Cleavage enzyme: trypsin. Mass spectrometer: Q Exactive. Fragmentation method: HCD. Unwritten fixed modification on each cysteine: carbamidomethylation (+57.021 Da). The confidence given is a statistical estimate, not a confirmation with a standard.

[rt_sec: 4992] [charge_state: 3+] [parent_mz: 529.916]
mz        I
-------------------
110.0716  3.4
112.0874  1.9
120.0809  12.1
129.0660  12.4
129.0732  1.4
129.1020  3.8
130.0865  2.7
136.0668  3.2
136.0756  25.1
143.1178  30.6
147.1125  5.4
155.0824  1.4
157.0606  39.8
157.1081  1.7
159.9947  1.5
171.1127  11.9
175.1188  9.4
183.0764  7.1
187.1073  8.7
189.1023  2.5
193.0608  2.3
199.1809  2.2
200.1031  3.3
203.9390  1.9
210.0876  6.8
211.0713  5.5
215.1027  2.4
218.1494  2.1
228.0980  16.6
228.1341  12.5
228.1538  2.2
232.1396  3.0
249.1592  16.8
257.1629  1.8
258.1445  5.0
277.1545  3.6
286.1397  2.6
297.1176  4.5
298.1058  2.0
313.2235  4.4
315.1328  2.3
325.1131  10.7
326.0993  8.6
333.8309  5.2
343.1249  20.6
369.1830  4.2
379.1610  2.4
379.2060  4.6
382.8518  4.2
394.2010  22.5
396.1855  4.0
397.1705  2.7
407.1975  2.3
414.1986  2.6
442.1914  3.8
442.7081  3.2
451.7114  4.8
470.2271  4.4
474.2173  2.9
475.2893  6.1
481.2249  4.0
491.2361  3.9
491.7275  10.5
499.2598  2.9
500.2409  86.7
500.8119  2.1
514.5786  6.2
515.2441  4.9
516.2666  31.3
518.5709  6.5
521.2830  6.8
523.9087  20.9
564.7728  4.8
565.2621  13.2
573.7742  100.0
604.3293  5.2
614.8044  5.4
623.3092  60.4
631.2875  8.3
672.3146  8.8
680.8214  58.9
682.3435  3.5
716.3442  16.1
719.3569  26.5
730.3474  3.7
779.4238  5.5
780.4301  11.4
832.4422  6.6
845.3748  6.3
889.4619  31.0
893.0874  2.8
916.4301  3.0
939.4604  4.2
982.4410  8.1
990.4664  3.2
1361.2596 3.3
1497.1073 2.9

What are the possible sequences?
[Formyl]-QADVFPDRDHFGR (0.85)

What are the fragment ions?
175.1188 y1; 232.1396 y2; 379.2060 y3; 516.2666 y4; 631.2875 y5; 394.2010 y6^2; 451.7114 y7^2; 500.2409 y8^2; 573.7742 y9^2; 623.3092 y10^2; 680.8214 y11^2; 716.3442 y12^2; 157.0606 b1; 228.0980 b2; 343.1249 b3; 442.1914 b4; 157.1081 y1-H2O; 442.7081 y7-H2O^2; 982.4410 y8-NH3; 491.2361 y8-H2O^2; 491.7275 y8-NH3^2; 564.7728 y9-H2O^2; 565.2621 y9-NH3^2; 672.3146 y11-NH3^2; 210.0876 b2-H2O; 211.0713 b2-NH3; 325.1131 b3-H2O; 326.0993 b3-NH3; 129.0660 a1; 200.1031 a2; 315.1328 a3; 414.1986 a4; 523.9087 p-H2O^3; 187.1073 int(DV-CO); 215.1027 int(DV); 286.1397 int(ADV); 110.0716 imm H; 112.0874 imm R-NH3; 120.0809 imm F

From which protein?
Methylcrotonoyl-CoA carboxylase beta chain, mitochondrial (MCCC2, Q9HCC0), residues 181 to 193.

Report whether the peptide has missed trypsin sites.
1 (after R8).